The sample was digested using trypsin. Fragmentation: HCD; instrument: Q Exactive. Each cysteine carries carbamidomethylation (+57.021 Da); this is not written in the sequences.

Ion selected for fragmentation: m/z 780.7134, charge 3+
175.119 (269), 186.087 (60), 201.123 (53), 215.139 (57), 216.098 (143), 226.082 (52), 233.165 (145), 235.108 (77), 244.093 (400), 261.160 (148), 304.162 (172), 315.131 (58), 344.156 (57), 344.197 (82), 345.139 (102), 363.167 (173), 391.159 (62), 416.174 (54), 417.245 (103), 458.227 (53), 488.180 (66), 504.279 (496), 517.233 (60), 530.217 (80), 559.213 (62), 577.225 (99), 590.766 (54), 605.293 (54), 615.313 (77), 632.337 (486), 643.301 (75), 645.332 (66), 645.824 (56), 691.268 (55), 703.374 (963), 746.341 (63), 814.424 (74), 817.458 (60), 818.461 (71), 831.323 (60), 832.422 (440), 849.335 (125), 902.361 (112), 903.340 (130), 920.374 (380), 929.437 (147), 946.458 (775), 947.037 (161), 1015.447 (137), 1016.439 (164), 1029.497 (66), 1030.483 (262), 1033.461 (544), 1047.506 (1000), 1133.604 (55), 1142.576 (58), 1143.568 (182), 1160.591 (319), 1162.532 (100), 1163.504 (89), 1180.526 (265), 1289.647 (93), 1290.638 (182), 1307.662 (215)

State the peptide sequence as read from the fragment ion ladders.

A neutral mass of 2339.118 Da follows from the precursor at m/z 780.7134 with charge 3+.

In the y series, reading runs from the C-terminus and begins at water plus a proton (19.018):
y1 175.119: +156.101 = R
y2 304.162: +129.043 = E
y3 417.245: +113.083 = L/I
y4 504.279: +87.034 = S
y5 632.337: +128.058 = Q
y6 703.374: +71.037 = A
y7 832.422: +129.048 = E
y8 946.458: +114.036 = N
y9 1047.506: +101.048 = T
y10 1160.591: +113.085 = L/I
y11 1307.662: +147.071 = F
MH+ minus the last y ion: 1032.46 = a stretch that the mass alone does not identify

Start at 1.007 (a proton) and follow the b series from the N-terminus:
b? 244.093: +243.086 = maybe D + Q, or E + N, or G + W; order not shown
b? 391.159: +147.066 = F
b? 577.225: +186.066 = maybe W, or A + D, or E + G; order not shown
b? 691.268: +114.043 = N
b? 849.335: +158.067 = maybe A + S, or G + T; order not shown
b? 920.374: +71.039 = A
b? 1033.461: +113.087 = L/I
b? 1180.526: +147.065 = F

Reading, N- to C-terminus: (243.086 Da)F(186.066 Da)N(158.067 Da)ALFLTNEAQSLER (unresolved stretches are given as masses). L is written for L/I.

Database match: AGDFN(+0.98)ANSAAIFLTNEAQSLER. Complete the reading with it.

AGD accounts for the 243.086 gap (calc. 243.086).
N(+0.98)A accounts for the 186.066 gap (calc. 186.064).
SA accounts for the 158.067 gap (calc. 158.069).
The peptide's calculated mass is 2339.103 Da.

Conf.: 85%
Runners-up: AGDFNAN(+0.98)SAAIFLTNEAQSLER - 10%
Assignments (top candidate): 175.119 -> y1+ | 186.087 -> internal AN | 201.123 -> internal SL | 215.139 -> internal LT | 216.098 -> a3+ | 226.082 -> b3-H2O+ | 233.165 -> internal IF-CO | 244.093 -> b3+ | 261.160 -> internal IF | 304.162 -> y2+ | 315.131 -> internal NEA | 344.156 -> internal ANSA | 345.139 -> internal TNE | 363.167 -> a4+ | 391.159 -> b4+ | 416.174 -> internal TNEA | 417.245 -> y3+ | 458.227 -> internal LTNE | 488.180 -> b5-H2O+ | 504.279 -> y4+ | 559.213 -> b6-H2O+ | 577.225 -> b6+ | 615.313 -> y5-NH3+ | 632.337 -> y5+ | 645.332 -> y11-H2O++ | 645.824 -> y11-NH3++ | 691.268 -> b7+ | 703.374 -> y6+ | 831.323 -> b9-H2O+ | 832.422 -> y7+ | 849.335 -> b9+ | 902.361 -> b10-H2O+ | 903.340 -> b10-NH3+ | 920.374 -> b10+ | 929.437 -> y8-NH3+ | 946.458 -> y8+ | 1015.447 -> b11-H2O+ | 1016.439 -> b11-NH3+ | 1029.497 -> y9-H2O+ | 1030.483 -> y9-NH3+ | 1033.461 -> b11+ | 1047.506 -> y9+ | 1142.576 -> y10-H2O+ | 1143.568 -> y10-NH3+ | 1160.591 -> y10+ | 1163.504 -> b12-NH3+ | 1180.526 -> b12+ | 1289.647 -> y11-H2O+ | 1290.638 -> y11-NH3+ | 1307.662 -> y11+